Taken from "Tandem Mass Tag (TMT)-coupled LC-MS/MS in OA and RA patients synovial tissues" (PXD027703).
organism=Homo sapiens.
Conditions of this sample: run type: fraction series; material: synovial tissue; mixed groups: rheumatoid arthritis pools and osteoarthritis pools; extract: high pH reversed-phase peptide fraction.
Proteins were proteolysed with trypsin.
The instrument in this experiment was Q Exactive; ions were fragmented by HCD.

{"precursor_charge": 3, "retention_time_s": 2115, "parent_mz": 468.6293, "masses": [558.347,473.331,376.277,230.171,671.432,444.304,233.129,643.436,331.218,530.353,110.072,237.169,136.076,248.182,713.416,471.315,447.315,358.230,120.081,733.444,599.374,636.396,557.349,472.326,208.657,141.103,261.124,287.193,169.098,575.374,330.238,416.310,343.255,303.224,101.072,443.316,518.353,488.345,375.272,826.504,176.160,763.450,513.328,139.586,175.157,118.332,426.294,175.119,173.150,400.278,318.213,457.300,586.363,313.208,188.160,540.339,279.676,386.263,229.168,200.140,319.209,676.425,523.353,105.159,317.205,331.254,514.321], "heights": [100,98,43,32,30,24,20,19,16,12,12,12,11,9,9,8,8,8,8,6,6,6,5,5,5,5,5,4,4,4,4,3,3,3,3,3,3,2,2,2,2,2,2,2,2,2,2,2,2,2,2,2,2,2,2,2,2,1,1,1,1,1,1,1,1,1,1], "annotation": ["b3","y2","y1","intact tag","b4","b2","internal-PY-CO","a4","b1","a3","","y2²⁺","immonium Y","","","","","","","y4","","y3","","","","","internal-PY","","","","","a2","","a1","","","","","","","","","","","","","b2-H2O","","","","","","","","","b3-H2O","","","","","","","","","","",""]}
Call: [TMT6plex]-TINIPYPK[TMT6plex]
Estimated confidence: very strong, 99%
PTMs: a TMT 6/10/11-plex tag on the N-terminus and a TMT 6/10/11-plex tag on K8; Chemical formula: C61[13C]8H112N12[15N]2O16; Explained intensity: 73%; Cleavages seen: 7 of 7; Taxon: Homo sapiens; Order not shown by the fragments: none
Likely also present: [TMT6plex]-GALQNIIPASTGAAK[TMT6plex]/4 at m/z 468.29, with b2 358.230, y2 447.315, b3 471.315, y3 518.353, y4 575.374, b4 599.374, y5 676.425, b5 713.416, y6 763.450, b6 826.504